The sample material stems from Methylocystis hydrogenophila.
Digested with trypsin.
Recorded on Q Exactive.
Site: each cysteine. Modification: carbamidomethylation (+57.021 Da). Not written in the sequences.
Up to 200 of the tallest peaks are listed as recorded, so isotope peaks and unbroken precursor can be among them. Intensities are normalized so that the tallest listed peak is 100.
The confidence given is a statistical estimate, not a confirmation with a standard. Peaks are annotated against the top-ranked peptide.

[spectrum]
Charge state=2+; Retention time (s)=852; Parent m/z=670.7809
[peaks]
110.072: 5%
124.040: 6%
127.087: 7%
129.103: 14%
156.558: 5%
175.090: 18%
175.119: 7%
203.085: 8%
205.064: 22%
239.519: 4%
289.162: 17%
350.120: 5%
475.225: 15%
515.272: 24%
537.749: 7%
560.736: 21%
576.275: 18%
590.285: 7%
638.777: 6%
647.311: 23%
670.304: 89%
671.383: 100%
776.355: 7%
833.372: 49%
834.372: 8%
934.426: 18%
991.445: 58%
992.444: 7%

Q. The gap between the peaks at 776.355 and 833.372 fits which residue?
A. The gap comes to 57.017. The residue that fits is glycine (G), residue mass 57.021.

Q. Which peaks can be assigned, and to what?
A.
175.090	a2
175.119	y1
203.085	b2
205.064	int M(ox)G
289.162	y2
350.120	b3
475.225	y4
560.736	y11-18^2+
576.275	y5
647.311	y6
776.355	y7
833.372	y8
834.372	y8 iso1
934.426	y9
991.445	y10
992.444	y10 iso1

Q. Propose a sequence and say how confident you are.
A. AMM(ox)GTGEATGENR [0.98]